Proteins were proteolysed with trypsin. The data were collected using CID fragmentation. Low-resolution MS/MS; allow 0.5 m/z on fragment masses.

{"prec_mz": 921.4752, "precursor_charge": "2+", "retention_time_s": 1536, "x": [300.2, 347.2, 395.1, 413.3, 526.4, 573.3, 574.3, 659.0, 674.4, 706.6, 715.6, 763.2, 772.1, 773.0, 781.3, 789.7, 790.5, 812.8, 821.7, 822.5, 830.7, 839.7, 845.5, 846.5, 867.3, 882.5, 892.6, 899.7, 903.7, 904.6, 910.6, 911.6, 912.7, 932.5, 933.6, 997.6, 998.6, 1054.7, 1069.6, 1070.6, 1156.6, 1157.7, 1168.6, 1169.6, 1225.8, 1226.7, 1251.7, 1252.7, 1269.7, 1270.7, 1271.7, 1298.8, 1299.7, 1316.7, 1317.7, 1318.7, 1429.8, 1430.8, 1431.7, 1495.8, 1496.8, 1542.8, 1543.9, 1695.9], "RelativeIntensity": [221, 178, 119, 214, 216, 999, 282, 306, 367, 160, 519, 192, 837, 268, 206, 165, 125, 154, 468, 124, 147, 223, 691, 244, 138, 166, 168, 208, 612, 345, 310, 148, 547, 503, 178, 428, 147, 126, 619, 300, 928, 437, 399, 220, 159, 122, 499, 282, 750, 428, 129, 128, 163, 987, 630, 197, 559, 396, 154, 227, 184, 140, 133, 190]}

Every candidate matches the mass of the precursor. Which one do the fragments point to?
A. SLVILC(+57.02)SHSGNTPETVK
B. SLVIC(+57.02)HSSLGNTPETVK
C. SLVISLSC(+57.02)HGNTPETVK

A, peptide SLVILC(+57.02)SHSGNTPETVK. Matching b and y ions: 25 for A, 17 for B and 17 for C.

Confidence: very strong, 99%
Peak labels: b3 300.2 | y3 347.2 | b4 413.3 | b5 526.4 | y5 573.3 | y5 iso1 574.3 | y12++ 659.0 | y6 674.4 | y13-H2O++ 706.6 | y13++ 715.6 | y14-H2O++ 763.2 | y14++ 772.1 | y15++ 821.7 | y8 845.5 | y8 iso1 846.5 | a8 882.5 | b8-H2O 892.6 | b8 910.6 | b8 iso1 911.6 | prec-H2O++ 912.7 | y9 932.5 | y9 iso1 933.6 | b9 997.6 | b9 iso1 998.6 | b10 1054.7 | y10 1069.6 | y10 iso1 1070.6 | y11 1156.6 | y11 iso1 1157.7 | b11 1168.6 | b11 iso1 1169.6 | b12-H2O 1251.7 | b12 1269.7 | b12 iso1 1270.7 | y12-NH3 1299.7 | y12 1316.7 | y12 iso1 1317.7 | y13 1429.8 | y13 iso1 1430.8 | b14 1495.8 | b14 iso1 1496.8 | y14 1542.8 | y14 iso1 1543.9 | b16 1695.9